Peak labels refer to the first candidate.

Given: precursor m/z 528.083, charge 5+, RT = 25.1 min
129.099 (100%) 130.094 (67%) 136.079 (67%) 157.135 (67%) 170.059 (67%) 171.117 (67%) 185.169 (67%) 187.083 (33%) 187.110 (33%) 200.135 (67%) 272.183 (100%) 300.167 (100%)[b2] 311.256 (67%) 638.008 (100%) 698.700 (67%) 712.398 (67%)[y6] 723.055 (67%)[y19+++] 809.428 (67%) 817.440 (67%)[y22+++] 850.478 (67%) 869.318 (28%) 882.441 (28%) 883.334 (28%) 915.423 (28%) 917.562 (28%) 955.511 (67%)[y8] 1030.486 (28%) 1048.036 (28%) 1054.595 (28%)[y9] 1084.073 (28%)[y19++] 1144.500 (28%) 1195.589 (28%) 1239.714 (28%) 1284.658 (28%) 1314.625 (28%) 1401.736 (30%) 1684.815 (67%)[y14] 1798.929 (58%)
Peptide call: WLAVGQALLHENYSVDKVHELSK
Estimated confidence: 0.90
Intensity explained: 24%; Backbone bonds with an ion: 7 of 22; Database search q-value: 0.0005; Observed mass: 2635.379 Da; Residues whose order the peaks leave open: A3-V4, G5-L9, H10-S14, D16-K17, V18-K23

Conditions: Experimental condition: organism: Schwanniomyces etchellsii; strain: CECT 11406; material: yeast cells. Enzymatic digestion was performed using trypsin. The mass spectrometer used for acquisition was TripleTOF 6600+.